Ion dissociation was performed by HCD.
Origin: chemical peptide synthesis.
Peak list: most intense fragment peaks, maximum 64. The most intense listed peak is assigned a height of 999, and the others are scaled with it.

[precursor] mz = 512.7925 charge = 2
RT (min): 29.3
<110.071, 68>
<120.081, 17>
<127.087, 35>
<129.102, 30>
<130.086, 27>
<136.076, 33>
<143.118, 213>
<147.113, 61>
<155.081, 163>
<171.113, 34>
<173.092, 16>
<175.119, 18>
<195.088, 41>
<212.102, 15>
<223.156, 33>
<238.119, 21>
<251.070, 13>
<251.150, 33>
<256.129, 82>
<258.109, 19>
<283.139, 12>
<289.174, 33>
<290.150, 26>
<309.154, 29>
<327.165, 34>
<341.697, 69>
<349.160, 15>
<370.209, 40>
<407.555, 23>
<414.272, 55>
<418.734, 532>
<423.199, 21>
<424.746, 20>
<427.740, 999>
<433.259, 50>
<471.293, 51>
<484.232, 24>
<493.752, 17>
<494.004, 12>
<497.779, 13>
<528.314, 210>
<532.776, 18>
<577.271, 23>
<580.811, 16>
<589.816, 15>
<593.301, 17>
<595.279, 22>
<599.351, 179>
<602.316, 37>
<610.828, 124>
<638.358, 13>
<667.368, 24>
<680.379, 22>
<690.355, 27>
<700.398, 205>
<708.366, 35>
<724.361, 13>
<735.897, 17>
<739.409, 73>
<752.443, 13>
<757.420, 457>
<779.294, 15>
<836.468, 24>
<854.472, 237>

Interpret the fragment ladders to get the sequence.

Charge 2+ and m/z 512.7925 put the neutral mass of the precursor at 1023.570 Da.

y ions: C-terminus first, starting mass water plus a proton (19.018):
y1 147.113: +128.095 = K
y? 414.272: +267.159 = a stretch that the mass alone does not identify
y? 471.293: +57.021 = G
y? 528.314: +57.021 = G
y? 599.351: +71.037 = A
y? 700.398: +101.047 = T
y? 757.420: +57.022 = G
y? 854.472: +97.052 = P
Remaining mass between the last y ion and MH+: 170.11 = a gap, perhaps A + V, or G + L/I

b ions: N-terminus first, starting mass one proton (1.007):
b2 171.113: +170.106 = a gap, perhaps A + V, or G + L/I
b? 708.366: +537.253 = a stretch that the mass alone does not identify
From: last b ion; to: whole peptide (MH+ - H2O); difference: 298.20 = a stretch that the mass alone does not identify

Given the precursor mass, the b ion at 708.366 and the y ion at 414.272 break bonds that are 97.05 apart: P
Given the precursor mass, the b ion at 708.366 and the y ion at 147.113 break bonds that are 170.11 apart: a gap, perhaps A + V, or G + L/I

These singly charged ions give only part of the sequence: {170.106}PGTAGGP{170.11}K.

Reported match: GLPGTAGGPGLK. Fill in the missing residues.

170.106 Da is GL, whose residues add up to 170.106.
170.11 Da is GL, whose residues add up to 170.106.
The whole peptide comes to 1023.571 Da, against 1023.570 measured.

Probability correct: 0.99
Explained peaks:
- 127.087: int(PG-CO)
- 129.102: y1-H2O
- 130.086: y1-NH3
- 143.118: a2
- 147.113: y1
- 155.081: int(PG)
- 171.113: b2
- 173.092: int(TA)
- 212.102: int(GGP)
- 238.119: int(PGT-H2O)
- 256.129: int(PGT)
- 283.139: int(AGGP)
- 327.165: int(PGTA)
- 341.697: y8-H2O++
- 370.209: y9-H2O++
- 414.272: y4
- 418.734: y10-H2O++
- 427.740: y10++
- 471.293: y5
- 528.314: y6
- 593.301: b8-H2O
- 599.351: y7
- 690.355: b9-H2O
- 700.398: y8
- 708.366: b9
- 739.409: y9-H2O
- 757.420: y9
- 836.468: y10-H2O
- 854.472: y10